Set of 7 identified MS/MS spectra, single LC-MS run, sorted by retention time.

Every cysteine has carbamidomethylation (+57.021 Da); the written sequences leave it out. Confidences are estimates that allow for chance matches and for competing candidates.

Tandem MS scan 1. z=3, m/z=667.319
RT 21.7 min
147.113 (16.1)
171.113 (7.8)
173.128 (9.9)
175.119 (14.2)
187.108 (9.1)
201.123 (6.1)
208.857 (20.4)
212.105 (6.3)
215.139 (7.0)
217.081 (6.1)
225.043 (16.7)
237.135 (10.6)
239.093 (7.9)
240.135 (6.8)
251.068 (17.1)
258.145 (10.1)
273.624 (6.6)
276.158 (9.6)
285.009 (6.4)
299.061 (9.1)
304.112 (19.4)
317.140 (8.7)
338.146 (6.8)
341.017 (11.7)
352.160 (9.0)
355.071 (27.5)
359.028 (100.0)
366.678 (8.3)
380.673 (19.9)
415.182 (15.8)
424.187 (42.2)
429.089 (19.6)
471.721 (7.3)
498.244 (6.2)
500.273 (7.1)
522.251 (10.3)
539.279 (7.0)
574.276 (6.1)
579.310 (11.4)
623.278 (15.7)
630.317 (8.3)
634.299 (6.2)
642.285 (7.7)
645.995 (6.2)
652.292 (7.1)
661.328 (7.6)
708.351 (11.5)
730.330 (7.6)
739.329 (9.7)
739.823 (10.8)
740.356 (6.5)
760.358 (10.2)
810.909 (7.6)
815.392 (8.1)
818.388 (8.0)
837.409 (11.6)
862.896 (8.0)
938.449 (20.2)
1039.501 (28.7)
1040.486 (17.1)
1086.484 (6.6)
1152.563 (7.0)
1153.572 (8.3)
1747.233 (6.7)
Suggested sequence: VDHEAAHSLTTEEGFVEK at M+1 (0.99)
Marked peaks:
y1	147.113
y2	276.158
y5	579.310
y6	708.351
y7	837.409
y8	938.449
y9	1039.501
y10	1152.563
b3	352.160
b6	623.278
b7(2+)	380.673
b8(2+)	424.187
b14(2+)	739.329
y2-H2O	258.145
y15-H2O(2+)	815.392
b8-H2O(2+)	415.182
b9-H2O(2+)	471.721
b10-H2O(2+)	522.251
b14-H2O(2+)	730.330
a2	187.108
int HEA	338.146
y10 13C	1153.572

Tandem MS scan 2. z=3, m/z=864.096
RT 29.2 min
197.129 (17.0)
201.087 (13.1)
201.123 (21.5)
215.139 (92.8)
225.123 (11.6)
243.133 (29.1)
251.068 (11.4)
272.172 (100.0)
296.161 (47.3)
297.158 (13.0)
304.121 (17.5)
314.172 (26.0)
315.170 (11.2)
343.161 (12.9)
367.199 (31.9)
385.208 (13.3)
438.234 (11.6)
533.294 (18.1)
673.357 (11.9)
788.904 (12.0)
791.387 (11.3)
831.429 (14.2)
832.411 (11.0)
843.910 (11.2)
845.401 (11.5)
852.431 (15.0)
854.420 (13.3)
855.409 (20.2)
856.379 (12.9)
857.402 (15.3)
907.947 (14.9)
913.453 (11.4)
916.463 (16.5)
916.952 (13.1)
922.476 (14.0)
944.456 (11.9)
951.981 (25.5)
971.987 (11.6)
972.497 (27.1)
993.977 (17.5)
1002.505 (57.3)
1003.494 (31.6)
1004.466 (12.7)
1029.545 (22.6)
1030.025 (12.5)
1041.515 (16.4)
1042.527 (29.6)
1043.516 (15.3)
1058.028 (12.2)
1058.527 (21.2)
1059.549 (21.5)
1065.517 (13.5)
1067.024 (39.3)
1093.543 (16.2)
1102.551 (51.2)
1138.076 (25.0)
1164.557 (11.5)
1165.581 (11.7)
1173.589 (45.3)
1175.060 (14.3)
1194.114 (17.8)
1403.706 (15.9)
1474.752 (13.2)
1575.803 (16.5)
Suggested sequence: EIAAAETAQQTASEKFEHISEVAK at M+2 (0.99)
Marked peaks:
y5	533.294
y9	1059.549
y12	1403.706
y13	1474.752
y14	1575.803
y15(2+)	852.431
y16(2+)	916.463
y17(2+)	951.981
y18(2+)	1002.505
y19(2+)	1067.024
y20(2+)	1102.551
y21(2+)	1138.076
y22(2+)	1173.589
b2	243.133
b3	314.172
b4	385.208
y2-NH3	201.123
y9-NH3	1042.527
y15-NH3(2+)	843.910
y16-NH3(2+)	907.947
y19-H2O(2+)	1058.028
y19-NH3(2+)	1058.527
y20-H2O(2+)	1093.543
b2-H2O	225.123
b3-H2O	296.161
b4-H2O	367.199
b5-H2O	438.234
a2	215.139
int AE	201.087
int AAAE	343.161

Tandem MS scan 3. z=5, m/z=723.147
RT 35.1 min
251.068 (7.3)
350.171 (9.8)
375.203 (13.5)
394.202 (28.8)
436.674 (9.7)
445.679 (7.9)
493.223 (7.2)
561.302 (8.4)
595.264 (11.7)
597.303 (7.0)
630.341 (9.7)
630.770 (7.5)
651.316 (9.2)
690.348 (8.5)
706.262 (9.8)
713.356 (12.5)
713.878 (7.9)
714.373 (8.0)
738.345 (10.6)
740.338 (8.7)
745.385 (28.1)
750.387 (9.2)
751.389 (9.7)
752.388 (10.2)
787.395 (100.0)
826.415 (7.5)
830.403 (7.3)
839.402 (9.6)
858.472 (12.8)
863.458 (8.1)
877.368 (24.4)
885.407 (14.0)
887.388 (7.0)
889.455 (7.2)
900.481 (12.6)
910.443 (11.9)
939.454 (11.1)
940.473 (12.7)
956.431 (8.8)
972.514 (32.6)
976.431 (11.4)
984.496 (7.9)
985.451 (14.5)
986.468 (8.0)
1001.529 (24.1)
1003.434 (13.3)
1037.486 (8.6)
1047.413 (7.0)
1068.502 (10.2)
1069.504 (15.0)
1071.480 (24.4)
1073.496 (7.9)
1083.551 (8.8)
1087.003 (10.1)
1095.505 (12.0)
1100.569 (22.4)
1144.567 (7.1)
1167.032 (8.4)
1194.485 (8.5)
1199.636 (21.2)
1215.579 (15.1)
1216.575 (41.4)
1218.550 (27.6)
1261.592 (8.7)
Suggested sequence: DGVHHCPSLWAGTNAGHIYVCYLTIPEEEKR at M+2 (0.85)
Marked peaks:
y4	561.302
y5	690.348
y6	787.395
y6(2+)	394.202
y7	900.481
y8	1001.529
b6	706.262
b8(2+)	445.679
b9	1003.434
b10(2+)	595.264
b11(2+)	630.770
b19(2+)	1037.486
b20(2+)	1087.003
b21(2+)	1167.032
y8-NH3	984.496
y10-H2O(2+)	630.341
b8-H2O(2+)	436.674
b9-H2O(2+)	493.223

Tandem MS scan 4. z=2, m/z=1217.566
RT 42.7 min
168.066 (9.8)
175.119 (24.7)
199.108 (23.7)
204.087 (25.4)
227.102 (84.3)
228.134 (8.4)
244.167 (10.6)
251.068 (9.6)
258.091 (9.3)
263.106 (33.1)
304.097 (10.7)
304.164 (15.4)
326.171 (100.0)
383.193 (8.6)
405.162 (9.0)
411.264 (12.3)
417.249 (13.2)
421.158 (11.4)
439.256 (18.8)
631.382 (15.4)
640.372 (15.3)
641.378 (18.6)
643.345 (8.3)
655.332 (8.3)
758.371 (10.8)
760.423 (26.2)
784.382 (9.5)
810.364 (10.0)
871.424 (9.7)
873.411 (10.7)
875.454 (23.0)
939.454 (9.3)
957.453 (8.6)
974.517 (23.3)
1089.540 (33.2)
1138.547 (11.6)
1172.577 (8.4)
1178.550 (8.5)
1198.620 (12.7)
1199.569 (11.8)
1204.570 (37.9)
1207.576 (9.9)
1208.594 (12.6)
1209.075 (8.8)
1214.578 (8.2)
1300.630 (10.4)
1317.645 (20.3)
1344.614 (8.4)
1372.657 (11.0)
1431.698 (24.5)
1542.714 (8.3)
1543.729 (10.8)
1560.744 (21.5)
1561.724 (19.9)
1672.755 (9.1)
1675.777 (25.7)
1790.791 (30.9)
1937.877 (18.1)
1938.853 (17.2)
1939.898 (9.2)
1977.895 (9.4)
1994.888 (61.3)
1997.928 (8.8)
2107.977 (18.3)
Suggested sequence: PEVIGFDDENLDDVDETLIER at M+1 (0.99)
Marked peaks:
y1	175.119
y2	304.164
y3	417.249
y5	631.382
y6	760.423
y7	875.454
y8	974.517
y9	1089.540
y10	1204.570
y11	1317.645
y12	1431.698
y13	1560.744
y14	1675.777
y15	1790.791
y16	1937.877
y17	1994.888
y18	2107.977
b2	227.102
b3	326.171
b4	439.256
b6	643.345
b7	758.371
b8	873.411
b12	1344.614
y11-NH3	1300.630
y13-H2O	1542.714
y13-NH3	1543.729
y17-NH3	1977.895
a2	199.108
a4	411.264
int NL	228.134
int FD	263.106

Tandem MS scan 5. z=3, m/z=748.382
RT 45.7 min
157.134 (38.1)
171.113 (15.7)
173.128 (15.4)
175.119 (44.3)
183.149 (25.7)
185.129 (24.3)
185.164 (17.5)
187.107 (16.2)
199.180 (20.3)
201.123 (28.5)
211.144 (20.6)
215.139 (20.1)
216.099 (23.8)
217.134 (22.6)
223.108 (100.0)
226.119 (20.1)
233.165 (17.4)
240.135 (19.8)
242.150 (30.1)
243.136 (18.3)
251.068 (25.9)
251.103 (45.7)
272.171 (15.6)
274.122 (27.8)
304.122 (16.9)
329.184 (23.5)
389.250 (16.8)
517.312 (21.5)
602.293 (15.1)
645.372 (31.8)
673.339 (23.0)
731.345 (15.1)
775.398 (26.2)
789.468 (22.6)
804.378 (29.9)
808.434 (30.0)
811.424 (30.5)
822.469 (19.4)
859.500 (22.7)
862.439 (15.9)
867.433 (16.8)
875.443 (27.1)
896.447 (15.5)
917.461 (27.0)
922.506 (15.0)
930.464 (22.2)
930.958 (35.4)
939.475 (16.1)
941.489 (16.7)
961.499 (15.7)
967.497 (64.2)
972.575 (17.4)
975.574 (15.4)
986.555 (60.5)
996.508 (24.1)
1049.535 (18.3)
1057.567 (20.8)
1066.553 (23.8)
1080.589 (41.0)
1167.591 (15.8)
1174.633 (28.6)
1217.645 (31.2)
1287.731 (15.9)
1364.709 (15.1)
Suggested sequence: SYLQEAGQFHLGEFVNVFR at M+2 (0.99)
Marked peaks:
y1	175.119
y8	967.497
y9	1080.589
y10	1217.645
y11	1364.709
y13(2+)	775.398
y15(2+)	875.443
y16(2+)	939.475
b2	251.103
b14(2+)	804.378
y16-H2O(2+)	930.464
y16-NH3(2+)	930.958
b7-H2O	731.345
a2	223.108

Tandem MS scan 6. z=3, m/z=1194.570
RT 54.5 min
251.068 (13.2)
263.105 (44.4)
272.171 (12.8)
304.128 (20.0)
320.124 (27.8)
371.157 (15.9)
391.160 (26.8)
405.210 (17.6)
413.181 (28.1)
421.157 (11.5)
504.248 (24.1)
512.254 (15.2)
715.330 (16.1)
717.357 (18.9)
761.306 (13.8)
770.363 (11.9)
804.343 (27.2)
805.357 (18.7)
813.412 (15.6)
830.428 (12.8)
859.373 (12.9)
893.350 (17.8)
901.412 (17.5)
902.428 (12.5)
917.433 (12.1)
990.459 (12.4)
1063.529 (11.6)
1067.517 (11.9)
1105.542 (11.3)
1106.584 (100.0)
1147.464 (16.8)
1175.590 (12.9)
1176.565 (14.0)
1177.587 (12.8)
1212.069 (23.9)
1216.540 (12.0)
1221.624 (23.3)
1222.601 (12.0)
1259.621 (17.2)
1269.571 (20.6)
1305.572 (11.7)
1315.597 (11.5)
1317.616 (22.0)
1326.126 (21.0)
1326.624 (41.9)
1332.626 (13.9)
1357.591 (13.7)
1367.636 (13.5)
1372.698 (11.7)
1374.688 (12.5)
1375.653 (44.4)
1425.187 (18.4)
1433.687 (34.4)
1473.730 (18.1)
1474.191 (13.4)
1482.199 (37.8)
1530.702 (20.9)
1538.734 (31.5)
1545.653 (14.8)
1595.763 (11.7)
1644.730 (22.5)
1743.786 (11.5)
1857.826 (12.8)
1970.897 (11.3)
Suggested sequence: GFDALLNVVLDNTTECLRDPDDPFKLTDETR at M+2 (0.85)
Marked peaks:
y3	405.210
y9	1106.584
y10	1221.624
y12	1433.687
y12(2+)	717.357
y20(2+)	1212.069
y21(2+)	1269.571
y22(2+)	1326.126
y23(2+)	1375.653
y24(2+)	1425.187
y25(2+)	1482.199
y26(2+)	1538.734
b3	320.124
b4	391.160
b5	504.248
b8	830.428
b13	1372.698
b14	1473.730
y13-H2O	1530.702
y22-NH3(2+)	1317.616
b8-NH3	813.412
y22(2+) 13C	1326.624

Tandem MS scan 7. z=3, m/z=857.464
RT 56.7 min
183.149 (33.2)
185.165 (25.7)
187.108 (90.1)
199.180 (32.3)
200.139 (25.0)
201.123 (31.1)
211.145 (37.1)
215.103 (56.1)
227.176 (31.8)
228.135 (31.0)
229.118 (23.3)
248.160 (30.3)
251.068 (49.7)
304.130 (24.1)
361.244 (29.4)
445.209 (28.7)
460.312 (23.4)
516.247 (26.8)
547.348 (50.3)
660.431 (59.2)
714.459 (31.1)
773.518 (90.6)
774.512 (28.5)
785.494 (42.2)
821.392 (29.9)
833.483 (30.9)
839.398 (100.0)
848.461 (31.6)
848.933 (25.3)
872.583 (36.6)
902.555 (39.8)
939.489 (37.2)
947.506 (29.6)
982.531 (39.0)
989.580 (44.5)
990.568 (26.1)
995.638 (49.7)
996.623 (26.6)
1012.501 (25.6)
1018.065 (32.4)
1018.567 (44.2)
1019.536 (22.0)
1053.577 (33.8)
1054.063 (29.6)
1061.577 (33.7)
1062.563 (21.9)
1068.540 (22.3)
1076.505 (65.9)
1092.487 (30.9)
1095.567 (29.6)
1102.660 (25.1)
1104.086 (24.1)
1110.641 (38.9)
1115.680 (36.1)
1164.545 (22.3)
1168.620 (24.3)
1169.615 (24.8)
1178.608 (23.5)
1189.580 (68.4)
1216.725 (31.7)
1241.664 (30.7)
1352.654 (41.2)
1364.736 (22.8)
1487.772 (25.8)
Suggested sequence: DVFTAAAERDIYTGDAVIISVITK at M+2 (0.99)
Marked peaks:
y2	248.160
y3	361.244
y4	460.312
y5	547.348
y6	660.431
y7	773.518
y8	872.583
y11	1115.680
y12	1216.725
y18(2+)	982.531
y19(2+)	1018.065
y20(2+)	1053.577
y21(2+)	1104.086
b2	215.103
b10	1076.505
b11	1189.580
b12	1352.654
y22-H2O(2+)	1168.620
b4-H2O	445.209
b5-H2O	516.247
b21-H2O(2+)	1095.567
a2	187.108
int II-CO	199.180
int IS	201.123
int II	227.176
int DI	229.118
y19(2+) 13C	1018.567

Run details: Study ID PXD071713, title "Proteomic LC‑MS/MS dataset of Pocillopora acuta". Species: Pocillopora acuta. Experimental condition: material: whole larvae (pool of 10); time: planula larva. The digestion used trypsin. Spectra were acquired by HCD fragmentation; the instrument was Q Exactive HF.